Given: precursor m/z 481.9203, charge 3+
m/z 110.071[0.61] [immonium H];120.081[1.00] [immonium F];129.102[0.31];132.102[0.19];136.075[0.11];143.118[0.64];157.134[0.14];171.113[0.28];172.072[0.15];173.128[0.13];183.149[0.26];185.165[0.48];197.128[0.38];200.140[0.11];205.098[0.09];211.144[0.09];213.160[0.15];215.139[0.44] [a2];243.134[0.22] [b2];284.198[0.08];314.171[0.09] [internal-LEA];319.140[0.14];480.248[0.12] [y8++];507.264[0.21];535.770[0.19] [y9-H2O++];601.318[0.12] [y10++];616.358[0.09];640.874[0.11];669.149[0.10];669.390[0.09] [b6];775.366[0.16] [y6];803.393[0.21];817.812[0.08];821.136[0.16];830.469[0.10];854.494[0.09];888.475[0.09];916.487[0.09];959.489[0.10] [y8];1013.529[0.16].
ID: ELLEALTKHFQD
Reliability: 85%
Alternative assignments: none
Modifications: none | Molecular formula: C65H102N16O21 | Monoisotopic mass: 1442.7405 Da | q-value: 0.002 | Source protein: X-ray repair cross-complementing protein 6 (XRCC6, P12956) | Taxon: Homo sapiens | Neutral mass: 1442.739 Da

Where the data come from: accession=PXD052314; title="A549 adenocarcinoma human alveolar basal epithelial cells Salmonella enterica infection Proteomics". Organisms in this study: Escherichia coli and Homo sapiens. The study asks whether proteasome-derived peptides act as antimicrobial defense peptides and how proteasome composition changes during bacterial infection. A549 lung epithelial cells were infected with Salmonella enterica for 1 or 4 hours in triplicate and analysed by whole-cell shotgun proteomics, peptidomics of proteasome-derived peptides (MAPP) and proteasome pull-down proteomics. Prep note: protease digestion skipped. The spectra come from Orbitrap Exploris 480, and fragmentation was by HCD.